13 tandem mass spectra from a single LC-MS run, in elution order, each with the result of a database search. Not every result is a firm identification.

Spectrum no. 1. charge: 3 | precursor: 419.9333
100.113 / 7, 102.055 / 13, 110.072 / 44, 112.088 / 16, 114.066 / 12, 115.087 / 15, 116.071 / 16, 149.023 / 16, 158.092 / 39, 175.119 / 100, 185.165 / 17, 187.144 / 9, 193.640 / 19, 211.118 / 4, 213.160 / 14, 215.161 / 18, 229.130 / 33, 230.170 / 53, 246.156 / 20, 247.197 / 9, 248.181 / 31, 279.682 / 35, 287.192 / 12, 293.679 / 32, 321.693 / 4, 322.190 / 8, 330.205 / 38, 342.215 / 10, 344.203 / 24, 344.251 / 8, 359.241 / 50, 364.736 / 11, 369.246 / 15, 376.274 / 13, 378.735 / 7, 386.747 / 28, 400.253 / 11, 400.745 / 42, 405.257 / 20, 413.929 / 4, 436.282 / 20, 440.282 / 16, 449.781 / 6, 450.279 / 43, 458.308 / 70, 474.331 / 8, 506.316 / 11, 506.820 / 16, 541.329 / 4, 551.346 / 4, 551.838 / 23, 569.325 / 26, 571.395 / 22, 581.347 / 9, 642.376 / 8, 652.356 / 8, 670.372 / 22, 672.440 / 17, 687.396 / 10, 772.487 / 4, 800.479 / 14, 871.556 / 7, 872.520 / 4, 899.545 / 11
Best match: no reliable match

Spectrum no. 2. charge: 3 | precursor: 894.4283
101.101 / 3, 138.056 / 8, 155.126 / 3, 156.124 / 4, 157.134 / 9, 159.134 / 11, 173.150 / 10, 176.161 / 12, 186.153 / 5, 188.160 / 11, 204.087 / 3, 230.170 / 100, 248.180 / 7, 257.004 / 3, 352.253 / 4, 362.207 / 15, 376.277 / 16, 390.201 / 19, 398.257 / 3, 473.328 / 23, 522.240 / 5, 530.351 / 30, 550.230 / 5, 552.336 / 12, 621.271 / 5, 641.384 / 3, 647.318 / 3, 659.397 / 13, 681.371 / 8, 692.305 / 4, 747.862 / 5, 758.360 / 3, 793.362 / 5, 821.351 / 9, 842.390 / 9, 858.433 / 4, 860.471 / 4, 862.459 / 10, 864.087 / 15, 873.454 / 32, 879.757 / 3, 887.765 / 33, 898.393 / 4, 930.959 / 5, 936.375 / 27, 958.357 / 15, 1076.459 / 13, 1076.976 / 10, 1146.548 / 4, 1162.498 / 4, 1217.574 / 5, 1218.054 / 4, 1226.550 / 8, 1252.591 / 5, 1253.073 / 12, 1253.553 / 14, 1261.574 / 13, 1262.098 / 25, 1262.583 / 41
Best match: [TMT6plex]-C[Carbamidomethyl]C[Carbamidomethyl]AAEDK[TMT6plex]EAC[Carbamidomethyl]FAEEGPK[TMT6plex] + a sodium ion in place of a proton (+21.982 Da) (site open) - 90%
Fragment matches:
376.28 → y1
473.33 → y2
530.35 → y3
659.40 → y4
873.45 → y11^2
930.96 → y12^2
1146.55 → y16^2
390.20 → b1
550.23 → b2
621.27 → b3
692.31 → b4
821.35 → b5
936.38 → b6
647.32 → b7^2
758.36 → b9^2
1076.46 → b14^2
641.38 → y4-18
362.21 → a1
522.24 → a2
230.17 → cleaved tag

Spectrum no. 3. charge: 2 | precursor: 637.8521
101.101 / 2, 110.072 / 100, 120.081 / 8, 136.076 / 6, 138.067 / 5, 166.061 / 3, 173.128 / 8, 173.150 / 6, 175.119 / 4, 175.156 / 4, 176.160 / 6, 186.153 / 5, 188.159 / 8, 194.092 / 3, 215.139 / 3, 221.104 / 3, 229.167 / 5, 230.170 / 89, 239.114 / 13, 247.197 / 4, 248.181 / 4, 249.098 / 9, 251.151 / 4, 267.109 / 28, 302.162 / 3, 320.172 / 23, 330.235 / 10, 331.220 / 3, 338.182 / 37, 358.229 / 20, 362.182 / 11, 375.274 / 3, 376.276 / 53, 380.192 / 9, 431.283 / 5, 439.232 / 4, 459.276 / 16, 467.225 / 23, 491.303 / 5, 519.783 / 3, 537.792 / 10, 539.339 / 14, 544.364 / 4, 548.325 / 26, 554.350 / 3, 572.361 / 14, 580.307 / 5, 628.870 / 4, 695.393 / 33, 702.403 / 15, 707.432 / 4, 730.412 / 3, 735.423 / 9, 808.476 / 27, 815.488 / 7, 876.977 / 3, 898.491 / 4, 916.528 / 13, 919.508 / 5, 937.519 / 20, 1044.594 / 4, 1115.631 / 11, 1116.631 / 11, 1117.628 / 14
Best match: SLHELFGDK[TMT6plex] - 99%
Fragment matches:
376.28 → y1
491.30 → y2
548.33 → y3
695.39 → y4
808.48 → y5
937.52 → y6
537.79 → y7^2
338.18 → b3
467.23 → b4
580.31 → b5
919.51 → y6-18
320.17 → b3-18
173.13 → a2
439.23 → a4
239.11 → HE-28 internal
249.10 → HE-18 internal
251.15 → LH internal
267.11 → HE internal
362.18 → LHE-18 internal
380.19 → LHE internal
110.07 → imm. H
120.08 → imm. F
230.17 → cleaved tag

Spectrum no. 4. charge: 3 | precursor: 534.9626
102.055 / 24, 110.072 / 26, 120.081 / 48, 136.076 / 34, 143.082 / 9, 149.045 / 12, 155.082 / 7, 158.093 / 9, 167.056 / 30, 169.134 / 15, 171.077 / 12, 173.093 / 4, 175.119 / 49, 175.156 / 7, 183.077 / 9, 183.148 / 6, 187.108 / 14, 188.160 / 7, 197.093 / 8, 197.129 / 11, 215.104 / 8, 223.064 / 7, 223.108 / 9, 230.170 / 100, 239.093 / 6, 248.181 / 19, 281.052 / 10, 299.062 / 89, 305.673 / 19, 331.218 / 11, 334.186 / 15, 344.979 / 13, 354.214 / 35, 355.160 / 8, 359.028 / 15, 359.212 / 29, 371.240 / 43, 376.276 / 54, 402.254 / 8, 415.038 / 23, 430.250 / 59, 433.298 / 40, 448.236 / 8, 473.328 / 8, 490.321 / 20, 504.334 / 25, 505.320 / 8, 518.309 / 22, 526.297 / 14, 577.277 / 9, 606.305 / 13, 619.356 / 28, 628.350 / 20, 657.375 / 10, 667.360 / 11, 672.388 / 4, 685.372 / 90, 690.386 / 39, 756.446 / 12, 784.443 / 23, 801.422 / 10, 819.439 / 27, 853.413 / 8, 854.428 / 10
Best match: [TMT6plex]-EAPTGVEATFPVR - 99%
Fragment matches:
175.12 → y1
371.24 → y3
518.31 → y4
619.36 → y5
819.44 → y7
359.21 → b1
430.25 → b2
628.35 → b4
685.37 → b5
784.44 → b6
158.09 → y1-17
354.21 → y3-17
672.39 → y6-18
801.42 → y7-18
667.36 → b5-18
331.22 → a1
402.25 → a2
657.38 → a5
756.45 → a6
155.08 → AT-18 internal
169.13 → PV-28 internal
173.09 → AT internal
197.13 → PV internal
102.06 → imm. E
120.08 → imm. F
230.17 → cleaved tag

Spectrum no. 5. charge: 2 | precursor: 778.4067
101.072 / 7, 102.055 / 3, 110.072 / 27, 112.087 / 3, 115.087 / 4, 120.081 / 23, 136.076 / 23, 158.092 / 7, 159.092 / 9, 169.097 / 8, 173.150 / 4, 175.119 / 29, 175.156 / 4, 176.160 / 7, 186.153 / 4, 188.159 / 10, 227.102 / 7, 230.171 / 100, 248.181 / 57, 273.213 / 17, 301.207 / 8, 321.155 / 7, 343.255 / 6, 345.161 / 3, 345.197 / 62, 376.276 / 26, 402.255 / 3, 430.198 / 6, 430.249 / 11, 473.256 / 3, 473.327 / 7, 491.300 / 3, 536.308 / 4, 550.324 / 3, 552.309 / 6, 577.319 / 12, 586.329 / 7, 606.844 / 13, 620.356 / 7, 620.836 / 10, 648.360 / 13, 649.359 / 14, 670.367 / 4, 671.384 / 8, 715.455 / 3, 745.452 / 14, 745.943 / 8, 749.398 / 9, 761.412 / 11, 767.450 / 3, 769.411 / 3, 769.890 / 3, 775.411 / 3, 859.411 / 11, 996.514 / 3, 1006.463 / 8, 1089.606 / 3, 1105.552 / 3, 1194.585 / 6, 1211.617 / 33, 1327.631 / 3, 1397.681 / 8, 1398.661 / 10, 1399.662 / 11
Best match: [TMT6plex]-N[Deamidated]QSGNQFVLYR - 99%
Fragment matches:
175.12 → y1
1211.62 → y10
345.20 → b1
473.26 → b2
859.41 → b6
1105.55 → b8
158.09 → y1-17
321.16 → y2-17
1194.59 → y10-17
769.89 → prec-17^2
101.07 → imm. Q
112.09 → imm. R-17
120.08 → imm. F
136.08 → imm. Y
230.17 → cleaved tag

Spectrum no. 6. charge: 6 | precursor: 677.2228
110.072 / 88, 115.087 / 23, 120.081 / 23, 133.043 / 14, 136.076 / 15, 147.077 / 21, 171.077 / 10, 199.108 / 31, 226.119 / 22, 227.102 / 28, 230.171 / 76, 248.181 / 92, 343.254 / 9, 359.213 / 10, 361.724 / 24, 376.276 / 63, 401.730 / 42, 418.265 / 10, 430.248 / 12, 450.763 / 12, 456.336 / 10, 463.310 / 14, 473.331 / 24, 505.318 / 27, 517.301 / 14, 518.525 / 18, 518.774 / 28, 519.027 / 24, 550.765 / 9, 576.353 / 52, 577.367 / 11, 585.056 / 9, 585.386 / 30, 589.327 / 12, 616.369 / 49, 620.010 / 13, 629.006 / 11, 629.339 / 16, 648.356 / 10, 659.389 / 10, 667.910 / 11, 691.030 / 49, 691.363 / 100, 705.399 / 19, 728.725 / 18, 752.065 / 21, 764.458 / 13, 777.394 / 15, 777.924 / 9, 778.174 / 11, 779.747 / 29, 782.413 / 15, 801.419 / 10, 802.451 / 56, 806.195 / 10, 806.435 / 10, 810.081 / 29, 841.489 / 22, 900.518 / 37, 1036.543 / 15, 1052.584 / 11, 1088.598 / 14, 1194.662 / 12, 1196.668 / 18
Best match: [TMT6plex]-ELLHLLNEEAVK[TMT6plex]EDNSVHWERPQK[TMT6plex]PK[TMT6plex] at M+3 - 70%; alternatively [TMT6plex]-ELLHLLNEEAVK[TMT6plex]EDNSVHWERPQ[Deamidated]K[TMT6plex]PK[TMT6plex] at M+2 - 10%; alternatively something unlisted - 20%
A deamidated peptide is hard to tell from a heavier isotope of the unmodified one.
Fragment matches for the first candidate:
376.28 → y1
473.33 → y2
359.21 → b1
585.39 → b3
361.72 → b4^2
418.27 → b5^2
1196.67 → b17^2
110.07 → imm. H
230.17 → cleaved tag

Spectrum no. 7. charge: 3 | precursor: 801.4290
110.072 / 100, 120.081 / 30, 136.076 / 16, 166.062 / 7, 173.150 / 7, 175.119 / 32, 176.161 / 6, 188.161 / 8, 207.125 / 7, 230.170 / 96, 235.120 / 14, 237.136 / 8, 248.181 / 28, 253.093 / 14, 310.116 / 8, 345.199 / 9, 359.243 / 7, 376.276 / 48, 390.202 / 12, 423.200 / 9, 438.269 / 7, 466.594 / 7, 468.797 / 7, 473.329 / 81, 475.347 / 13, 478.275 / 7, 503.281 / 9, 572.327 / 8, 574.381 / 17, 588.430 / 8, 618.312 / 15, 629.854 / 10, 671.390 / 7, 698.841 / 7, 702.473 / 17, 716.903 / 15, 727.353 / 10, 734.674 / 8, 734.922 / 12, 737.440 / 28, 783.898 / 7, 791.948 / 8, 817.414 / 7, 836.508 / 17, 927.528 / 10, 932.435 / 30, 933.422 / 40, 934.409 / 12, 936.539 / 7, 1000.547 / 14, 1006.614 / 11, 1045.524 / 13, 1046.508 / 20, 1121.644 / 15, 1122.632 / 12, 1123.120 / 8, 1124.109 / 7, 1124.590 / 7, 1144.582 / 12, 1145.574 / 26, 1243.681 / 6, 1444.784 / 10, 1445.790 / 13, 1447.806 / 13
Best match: [TMT6plex]-C[Carbamidomethyl]INAEDIVHN[Deamidated]GIVYTPK[TMT6plex] - 98%
Fragment matches:
376.28 → y1
473.33 → y2
574.38 → y3
737.44 → y4
836.51 → y5
1006.61 → y7
1121.64 → y8
629.85 → y9^2
390.20 → b1
503.28 → b2
817.41 → b5
932.44 → b6
1045.52 → b7
1144.58 → b8
698.84 → b10^2
727.35 → b11^2
783.90 → b12^2
237.14 → VH internal
253.09 → HN[Deamidated] internal
310.12 → HN[Deamidated]G internal
423.20 → HN[Deamidated]GI internal
110.07 → imm. H
136.08 → imm. Y
230.17 → cleaved tag

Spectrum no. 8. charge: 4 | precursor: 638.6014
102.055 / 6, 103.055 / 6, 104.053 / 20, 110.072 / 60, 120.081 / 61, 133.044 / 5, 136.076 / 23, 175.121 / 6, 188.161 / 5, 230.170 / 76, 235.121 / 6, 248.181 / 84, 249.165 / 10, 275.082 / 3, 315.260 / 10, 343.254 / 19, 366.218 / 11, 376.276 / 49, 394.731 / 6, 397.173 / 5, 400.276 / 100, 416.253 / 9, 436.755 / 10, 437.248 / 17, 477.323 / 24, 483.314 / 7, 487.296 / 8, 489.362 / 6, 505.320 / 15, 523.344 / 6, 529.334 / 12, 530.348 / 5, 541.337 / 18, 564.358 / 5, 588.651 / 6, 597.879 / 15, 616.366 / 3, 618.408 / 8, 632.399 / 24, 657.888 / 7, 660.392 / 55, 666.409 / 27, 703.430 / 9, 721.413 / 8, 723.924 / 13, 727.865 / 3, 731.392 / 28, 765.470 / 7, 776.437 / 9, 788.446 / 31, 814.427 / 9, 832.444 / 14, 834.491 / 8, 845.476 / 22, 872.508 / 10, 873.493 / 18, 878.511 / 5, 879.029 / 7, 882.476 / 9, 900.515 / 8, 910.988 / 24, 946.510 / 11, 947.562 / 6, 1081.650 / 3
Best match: not identified

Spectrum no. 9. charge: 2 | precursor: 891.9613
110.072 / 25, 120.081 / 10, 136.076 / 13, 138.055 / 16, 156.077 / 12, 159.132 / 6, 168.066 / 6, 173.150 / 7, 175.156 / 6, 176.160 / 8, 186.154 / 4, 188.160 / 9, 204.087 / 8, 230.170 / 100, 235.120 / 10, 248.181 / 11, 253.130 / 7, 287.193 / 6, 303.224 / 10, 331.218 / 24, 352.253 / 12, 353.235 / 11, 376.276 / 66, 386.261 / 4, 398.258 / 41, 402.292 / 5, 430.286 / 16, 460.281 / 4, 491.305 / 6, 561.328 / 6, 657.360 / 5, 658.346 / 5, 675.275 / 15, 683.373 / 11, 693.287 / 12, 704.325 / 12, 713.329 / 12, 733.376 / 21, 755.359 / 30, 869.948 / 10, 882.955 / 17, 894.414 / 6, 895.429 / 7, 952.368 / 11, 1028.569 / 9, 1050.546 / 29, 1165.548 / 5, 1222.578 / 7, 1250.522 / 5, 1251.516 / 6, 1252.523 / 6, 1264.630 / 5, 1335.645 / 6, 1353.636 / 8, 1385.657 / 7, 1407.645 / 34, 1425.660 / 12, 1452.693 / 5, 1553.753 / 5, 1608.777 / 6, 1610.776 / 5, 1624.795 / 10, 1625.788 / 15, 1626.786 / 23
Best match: [TMT6plex]-TVMGDFGSFVDK[TMT6plex] plus a sodium ion in place of a proton (+21.982 Da), site not determined - 90%
Fragment matches:
376.28 → y1
491.31 → y2
1028.57 → y7
1222.58 → y9
1353.64 → y10
1452.69 → y11
331.22 → b1
430.29 → b2
561.33 → b3
755.36 → b5
1407.65 → b11
303.22 → a1
402.29 → a2
882.96 → prec-18^2
120.08 → imm. F
230.17 → cleaved tag

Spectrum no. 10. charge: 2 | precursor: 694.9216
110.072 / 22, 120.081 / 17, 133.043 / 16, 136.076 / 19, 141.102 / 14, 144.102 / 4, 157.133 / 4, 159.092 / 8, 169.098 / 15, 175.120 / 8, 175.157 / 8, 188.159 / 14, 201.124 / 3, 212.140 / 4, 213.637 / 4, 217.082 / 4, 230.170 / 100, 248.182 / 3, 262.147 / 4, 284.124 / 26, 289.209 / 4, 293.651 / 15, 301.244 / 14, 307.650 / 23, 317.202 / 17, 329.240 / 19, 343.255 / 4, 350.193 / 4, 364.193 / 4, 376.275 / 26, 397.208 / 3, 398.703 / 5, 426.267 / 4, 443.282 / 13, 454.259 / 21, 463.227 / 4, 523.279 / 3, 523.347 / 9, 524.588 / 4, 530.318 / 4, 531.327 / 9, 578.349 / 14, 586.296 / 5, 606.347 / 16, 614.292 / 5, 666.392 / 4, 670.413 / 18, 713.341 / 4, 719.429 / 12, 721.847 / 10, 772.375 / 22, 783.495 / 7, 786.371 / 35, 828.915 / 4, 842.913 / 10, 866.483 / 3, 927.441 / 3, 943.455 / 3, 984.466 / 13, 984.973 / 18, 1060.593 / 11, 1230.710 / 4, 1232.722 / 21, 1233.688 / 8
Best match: [TMT6plex]-VNYIFFK[TMT6plex] - 99%
Fragment matches:
376.28 → y1
523.35 → y2
670.41 → y3
783.50 → y4
1060.59 → y6
329.24 → b1
443.28 → b2
606.35 → b3
719.43 → b4
866.48 → b5
301.24 → a1
578.35 → a3
120.08 → imm. F
136.08 → imm. Y
230.17 → cleaved tag

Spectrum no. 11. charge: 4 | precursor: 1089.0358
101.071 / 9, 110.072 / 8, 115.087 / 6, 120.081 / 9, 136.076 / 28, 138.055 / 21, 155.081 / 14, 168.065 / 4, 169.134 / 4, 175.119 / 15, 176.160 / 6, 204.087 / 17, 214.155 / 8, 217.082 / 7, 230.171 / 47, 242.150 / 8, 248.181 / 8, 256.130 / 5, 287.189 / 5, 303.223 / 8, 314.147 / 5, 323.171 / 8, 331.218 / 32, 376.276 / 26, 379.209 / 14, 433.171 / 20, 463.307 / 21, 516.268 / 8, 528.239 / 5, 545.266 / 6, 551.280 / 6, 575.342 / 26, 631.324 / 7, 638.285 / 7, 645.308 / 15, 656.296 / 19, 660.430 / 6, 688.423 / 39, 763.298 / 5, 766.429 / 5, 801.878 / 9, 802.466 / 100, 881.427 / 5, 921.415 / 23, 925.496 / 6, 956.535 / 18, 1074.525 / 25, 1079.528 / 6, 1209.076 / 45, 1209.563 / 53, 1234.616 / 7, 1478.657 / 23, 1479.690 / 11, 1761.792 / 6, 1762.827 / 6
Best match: [TMT6plex]-TPFINPGYDTGNGIQLP[Oxidation]GTSGQQPSVGQQMIFEEHGFR at M+3 - 55%; alternatively [TMT6plex]-TPFINPGYDTGNGIQLPGTSGQQPSVGQQM[Oxidation]IFEEHGFR at M+3 - 10%; alternatively [TMT6plex]-TPFINP[Oxidation]GYDTGNGIQLPGTSGQQPSVGQQMIFEEHGFR at M+3 - 10%; alternatively [TMT6plex]-TPFINPGYDTGN[Deamidated]GIQLPGTSGQQPSVGQQM[Oxidation]IFEEHGFR at M+2 - 5%; alternatively something unlisted - 20%
Fragment matches for the first candidate:
175.12 → y1
379.21 → y3
516.27 → y4
645.31 → y5
921.42 → y7
1478.66 → y12
881.43 → y15^2
1479.69 → y27^2
331.22 → b1
575.34 → b3
688.42 → b4
802.47 → b5
956.54 → b7
1234.62 → b9
303.22 → a1
660.43 → a4
155.08 → PG internal
214.16 → IQ-28 internal
217.08 → DT internal
242.15 → IQ internal
314.15 → GQQ internal
433.17 → PGYD internal
101.07 → imm. Q
110.07 → imm. H
120.08 → imm. F
136.08 → imm. Y
230.17 → cleaved tag

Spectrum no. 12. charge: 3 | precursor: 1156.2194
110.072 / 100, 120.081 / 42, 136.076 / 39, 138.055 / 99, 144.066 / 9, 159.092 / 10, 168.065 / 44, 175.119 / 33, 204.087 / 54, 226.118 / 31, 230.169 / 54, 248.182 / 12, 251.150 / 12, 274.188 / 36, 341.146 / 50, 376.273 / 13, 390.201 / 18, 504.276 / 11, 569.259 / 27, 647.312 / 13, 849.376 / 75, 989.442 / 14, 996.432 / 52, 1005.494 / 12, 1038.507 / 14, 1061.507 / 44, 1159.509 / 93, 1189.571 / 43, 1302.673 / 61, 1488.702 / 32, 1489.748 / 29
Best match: [TMT6plex]-C[Carbamidomethyl]WASDFYPQDIDLHWIQGGNTVETEVR at M+1 - 90%
Fragment matches:
175.12 → y1
274.19 → y2
504.28 → y4
1061.51 → y10
1189.57 → y11
1302.67 → y12
390.20 → b1
647.31 → b3
849.38 → b5
996.43 → b6
1159.51 → b7
989.44 → b14^2
226.12 → PQ internal
251.15 → LH internal
341.15 → PQD internal
569.26 → PQDID internal
110.07 → imm. H
120.08 → imm. F
136.08 → imm. Y
159.09 → imm. W
230.17 → cleaved tag

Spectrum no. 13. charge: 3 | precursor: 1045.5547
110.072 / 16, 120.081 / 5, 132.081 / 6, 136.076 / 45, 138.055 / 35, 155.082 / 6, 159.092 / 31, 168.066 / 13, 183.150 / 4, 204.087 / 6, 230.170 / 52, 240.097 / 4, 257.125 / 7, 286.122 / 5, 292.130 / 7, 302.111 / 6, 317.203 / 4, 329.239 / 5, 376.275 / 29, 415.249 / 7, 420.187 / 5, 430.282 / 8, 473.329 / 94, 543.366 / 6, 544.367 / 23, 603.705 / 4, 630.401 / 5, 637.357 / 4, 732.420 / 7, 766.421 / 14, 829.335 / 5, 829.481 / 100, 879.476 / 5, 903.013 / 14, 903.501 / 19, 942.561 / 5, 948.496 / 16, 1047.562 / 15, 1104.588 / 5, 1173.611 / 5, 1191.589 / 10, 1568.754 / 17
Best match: [TMT6plex]-VTISC[Carbamidomethyl]TGISTYVGW[Oxidation]YQQIPGMAPK[TMT6plex] at M+3 - 90%
Fragment matches:
376.28 → y1
473.33 → y2
544.37 → y3
732.42 → y5
829.48 → y6
415.25 → y6^2
942.56 → y7
329.24 → b1
430.28 → b2
543.37 → b3
630.40 → b4
948.50 → b7
155.08 → PG internal
257.13 → QQ internal
286.12 → PGM internal
292.13 → YQ internal
420.19 → YQQ internal
136.08 → imm. Y
159.09 → imm. W
230.17 → cleaved tag

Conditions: The sample was taken from Felis catus. The sample: material: serum. Proteolytic enzyme: trypsin. Instrument used: Q Exactive.